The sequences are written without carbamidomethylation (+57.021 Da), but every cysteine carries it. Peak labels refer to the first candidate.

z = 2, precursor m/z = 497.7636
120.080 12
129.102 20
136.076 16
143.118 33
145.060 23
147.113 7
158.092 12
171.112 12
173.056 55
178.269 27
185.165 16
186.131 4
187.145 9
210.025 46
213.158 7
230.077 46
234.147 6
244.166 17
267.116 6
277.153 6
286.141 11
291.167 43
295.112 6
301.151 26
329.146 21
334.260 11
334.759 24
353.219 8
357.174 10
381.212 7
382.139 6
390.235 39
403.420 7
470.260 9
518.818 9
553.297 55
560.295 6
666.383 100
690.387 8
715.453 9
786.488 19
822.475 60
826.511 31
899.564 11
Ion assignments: y_1 = 147.113, y_2 = 234.147, y_3 = 291.167, y_4 = 390.235, y_5 = 553.297, y_5 2+ = 277.153, y_6 = 666.383, y_8 = 822.475, b_1 = 173.056, b_2 = 230.077, b_3 = 329.146, y_1-H2O = 129.102, a_1 = 145.060, a_3 = 301.151, internal VL-CO = 185.165, internal VL = 213.158, immonium Y = 136.076
Proposed sequence: [Carbamyl]-EGVLYVGSK
P(correct): 0.90
Calculated mass: 993.5131 Da
Measured neutral mass: 993.513 Da
Residues the ladder does not order: none

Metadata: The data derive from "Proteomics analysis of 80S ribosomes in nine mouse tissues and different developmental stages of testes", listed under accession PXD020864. Taxon: Mus musculus. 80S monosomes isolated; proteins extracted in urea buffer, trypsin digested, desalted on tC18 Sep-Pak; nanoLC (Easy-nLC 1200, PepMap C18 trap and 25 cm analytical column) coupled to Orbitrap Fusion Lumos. Sample details: material: brain; time: adult; extract: 80S ribosome (monosome) proteins. The sample was digested using trypsin. The spectra come from Orbitrap Fusion Lumos, and fragmentation was by HCD.